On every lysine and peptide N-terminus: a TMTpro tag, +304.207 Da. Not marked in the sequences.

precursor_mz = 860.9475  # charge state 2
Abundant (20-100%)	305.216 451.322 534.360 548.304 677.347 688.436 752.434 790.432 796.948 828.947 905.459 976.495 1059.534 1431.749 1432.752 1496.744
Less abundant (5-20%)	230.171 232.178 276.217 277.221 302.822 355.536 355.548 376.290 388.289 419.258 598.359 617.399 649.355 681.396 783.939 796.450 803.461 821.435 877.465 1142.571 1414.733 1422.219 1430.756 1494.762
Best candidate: NEELDAM[Oxidation]M[Oxidation]K, 99%
Mods: oxidation on M7 and oxidation on M8
Error: +7.9 ppm
What each peak is: tag ion at 305.216, b(1)+ at 419.258, y(1)+ at 451.322, y(2)-CH4SO+ at 534.360, b(2)+ at 548.304, y(2)+ at 598.359, a(3)+ at 649.355, b(3)+ at 677.347, y(3)-CH4SO+ at 681.396, y(4)-CH4SO+ at 752.434, b(4)+ at 790.432, prec-CH4SO++ at 828.947, a(5)+ at 877.465, b(5)+ at 905.459, b(6)+ at 976.495, b(7)-CH4SO+ at 1059.534

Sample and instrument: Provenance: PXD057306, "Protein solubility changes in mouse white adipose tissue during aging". Sample origin: Mus musculus. Sample details: run type: fraction series; material: white adipose tissue; fraction: basic pH reverse phase fraction 12. Digested with trypsin. Peptides were fragmented with HCD and the spectra were recorded on Q Exactive HF.